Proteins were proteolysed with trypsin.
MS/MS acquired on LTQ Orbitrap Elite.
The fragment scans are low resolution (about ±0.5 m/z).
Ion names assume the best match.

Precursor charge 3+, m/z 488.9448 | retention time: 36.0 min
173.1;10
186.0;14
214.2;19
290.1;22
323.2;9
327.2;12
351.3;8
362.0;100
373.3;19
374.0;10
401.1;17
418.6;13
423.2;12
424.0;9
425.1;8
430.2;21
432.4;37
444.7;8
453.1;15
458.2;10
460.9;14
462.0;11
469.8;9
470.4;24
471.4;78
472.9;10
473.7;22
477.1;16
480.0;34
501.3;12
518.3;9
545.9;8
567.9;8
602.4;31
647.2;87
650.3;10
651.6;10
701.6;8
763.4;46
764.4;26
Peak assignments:
mz,ion
647.2,y14²⁺
432.4,b10²⁺
602.4,y6
430.2,y4
501.3,y5
173.1,b2
518.3,b12²⁺
567.9,b13²⁺
701.6,y7
351.3,y7²⁺
Putative IDs: {"ATGGVHGALVTAVSPK": "99%"}
Modifications: none | Calculated mass: 1463.8096 Da | Intensity explained: 27% | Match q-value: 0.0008 | Precursor neutral mass: 1463.813 Da | Residues whose order the peaks leave open: A1-T2, G3-L9, S14-K16